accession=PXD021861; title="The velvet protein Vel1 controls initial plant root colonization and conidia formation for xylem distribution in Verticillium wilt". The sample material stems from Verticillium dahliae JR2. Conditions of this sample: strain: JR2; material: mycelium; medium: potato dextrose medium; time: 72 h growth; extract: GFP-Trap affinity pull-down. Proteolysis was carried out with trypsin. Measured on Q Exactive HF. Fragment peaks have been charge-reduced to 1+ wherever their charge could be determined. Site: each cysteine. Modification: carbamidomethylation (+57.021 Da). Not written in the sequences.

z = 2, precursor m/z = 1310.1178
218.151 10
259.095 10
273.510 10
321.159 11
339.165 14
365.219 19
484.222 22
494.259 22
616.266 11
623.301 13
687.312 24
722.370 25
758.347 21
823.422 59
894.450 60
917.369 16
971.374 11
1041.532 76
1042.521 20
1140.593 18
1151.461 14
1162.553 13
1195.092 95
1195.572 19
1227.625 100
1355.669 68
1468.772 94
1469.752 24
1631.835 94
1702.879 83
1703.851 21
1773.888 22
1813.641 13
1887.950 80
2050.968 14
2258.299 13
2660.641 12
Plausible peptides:
  DDPGPSYNAAYLQSVFATVEEFAK 99%
Modified residues: none | Calculated mass: 2618.2177 Da | Mass error: +1.3 ppm | Matched intensity: 80% | Cleavages seen: 17 of 23 | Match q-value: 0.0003 | Protein: 1,3-beta-glucanosyltransferase (BJF96_g5848, A0A2J8CNV3) | Location: 133-156 | Protein's organism: Verticillium dahliae | Measured neutral mass: 2618.221 Da | Order not shown by the fragments: P3-Y7, A23-K24
Identified fragments:
y2	218.151
y3	365.219
y4	494.259
y5	623.301
y6	722.370
y7	823.422
y8	894.450
y9	1041.532
y10	1140.593
y11	1227.625
y12	1355.669
y13	1468.772
y14	1631.835
y15	1702.879
y16	1773.888
y17	1887.950
y22²⁺	1195.092
b9	917.369
b11	1151.461
b10-NH3	971.374
internal-EE	259.095
internal-PGPS	339.165